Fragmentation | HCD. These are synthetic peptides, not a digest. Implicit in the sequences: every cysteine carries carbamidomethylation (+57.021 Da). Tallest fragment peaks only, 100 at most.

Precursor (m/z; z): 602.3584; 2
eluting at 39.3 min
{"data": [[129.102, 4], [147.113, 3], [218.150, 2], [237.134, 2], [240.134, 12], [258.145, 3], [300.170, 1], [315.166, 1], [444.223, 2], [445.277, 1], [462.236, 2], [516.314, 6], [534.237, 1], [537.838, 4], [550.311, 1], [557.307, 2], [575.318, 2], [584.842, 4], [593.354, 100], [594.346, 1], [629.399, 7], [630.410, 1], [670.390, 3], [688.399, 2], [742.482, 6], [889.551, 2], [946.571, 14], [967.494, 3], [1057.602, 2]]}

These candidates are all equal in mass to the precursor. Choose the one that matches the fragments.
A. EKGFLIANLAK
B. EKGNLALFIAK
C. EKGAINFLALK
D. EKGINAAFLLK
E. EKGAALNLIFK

A

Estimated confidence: confident, 99%
Peak assignments: [(129.102, "y1-H2O"), (147.113, "y1"), (218.150, "y2"), (240.134, "b2-H2O"), (258.145, "b2"), (315.166, "b3"), (444.223, "b4-H2O"), (445.277, "y4"), (462.236, "b4"), (516.314, "y5"), (537.838, "y10++"), (557.307, "b5-H2O"), (575.318, "b5"), (593.354, "prec-H2O++"), (629.399, "y6"), (670.390, "b6-H2O"), (688.399, "b6"), (742.482, "y7"), (889.551, "y8"), (946.571, "y9"), (1057.602, "b10")]